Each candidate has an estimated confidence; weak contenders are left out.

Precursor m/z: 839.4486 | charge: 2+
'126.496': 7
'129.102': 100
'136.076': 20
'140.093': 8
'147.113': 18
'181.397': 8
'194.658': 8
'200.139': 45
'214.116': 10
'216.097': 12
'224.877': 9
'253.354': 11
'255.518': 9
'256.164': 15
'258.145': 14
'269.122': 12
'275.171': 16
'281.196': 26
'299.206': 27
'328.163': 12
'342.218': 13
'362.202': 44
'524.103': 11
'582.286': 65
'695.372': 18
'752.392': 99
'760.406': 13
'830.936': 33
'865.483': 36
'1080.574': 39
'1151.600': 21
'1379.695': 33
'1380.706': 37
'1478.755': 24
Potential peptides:
1. AKVNNASQIGLGYSQK (confidence 99%)
Mods: none
Monoisotopic mass: 1676.8846 Da
Mass error: -1.2 ppm
Explained intensity: 86%
Observed mass: 1676.883 Da
Residues whose order the peaks leave open: A1-K2, S7-Q8, G12-Y13
Fragment matches: y1 = 147.113 | y2 = 275.171 | y3 = 362.202 | y5 = 582.286 | y6 = 695.372 | y7 = 752.392 | y8 = 865.483 | y10 = 1080.574 | y11 = 1151.600 | y13 = 1379.695 | y14 = 1478.755 | b2 = 200.139 | b3 = 299.206 | y1-H2O = 129.102 | y2-NH3 = 258.145 | b3-H2O = 281.196 | precursor-NH3++ = 830.936 | internal-VN = 214.116 | internal-SQ = 216.097 | internal-VNN = 328.163 | immonium Y = 136.076 | y13 isotope = 1380.706

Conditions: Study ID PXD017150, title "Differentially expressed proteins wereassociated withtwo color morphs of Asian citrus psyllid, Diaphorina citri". Taxon: Diaphorina citri. The digesting enzyme was trypsin. The instrument was Q Exactive.